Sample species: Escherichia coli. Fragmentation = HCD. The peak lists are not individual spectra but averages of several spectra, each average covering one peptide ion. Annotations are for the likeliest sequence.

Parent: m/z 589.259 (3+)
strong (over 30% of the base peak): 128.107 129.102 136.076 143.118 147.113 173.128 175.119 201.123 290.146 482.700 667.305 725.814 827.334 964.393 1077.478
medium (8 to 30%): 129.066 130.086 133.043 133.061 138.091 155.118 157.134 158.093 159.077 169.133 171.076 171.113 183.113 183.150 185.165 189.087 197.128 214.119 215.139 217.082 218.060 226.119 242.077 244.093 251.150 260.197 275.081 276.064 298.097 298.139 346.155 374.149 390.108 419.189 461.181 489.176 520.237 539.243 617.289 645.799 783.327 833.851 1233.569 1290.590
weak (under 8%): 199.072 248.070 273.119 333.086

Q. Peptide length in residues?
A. Peptide length = 15 residues.

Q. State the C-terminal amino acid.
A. R, that is, arginine.

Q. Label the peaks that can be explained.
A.
133.04,Imm-C(cam)
158.09,y1-NH3
173.13,a2
175.12,y1
183.11,b2-H2O
189.09,TD-CO internal
199.07,TD-H2O internal
201.12,b2
214.12,GGV internal
217.08,TD internal
218.06,C[Carbamidomethyl]G internal
248.07,DC[Carbamidomethyl]-CO internal
251.15,LH internal
273.12,y2-NH3
275.08,C[Carbamidomethyl]GG internal
276.06,DC[Carbamidomethyl] internal
290.15,y2
298.10,HC[Carbamidomethyl] internal
298.14,b3-H2O
333.09,DC[Carbamidomethyl]G internal
374.15,C[Carbamidomethyl]GGV internal
390.11,DC[Carbamidomethyl]GG internal
419.19,y3
482.70,y7++
520.24,y4
539.24,y8++
617.29,y10++
645.80,y11++
667.31,y5
725.81,y12++
783.33,y13++
827.33,y6
833.85,y14++
964.39,y7
1077.48,y8
1233.57,y10
1290.59,y11

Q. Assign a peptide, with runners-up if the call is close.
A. VTDC[Carbamidomethyl]GGVLHC[Carbamidomethyl]FTEDR
Est. probability: 99%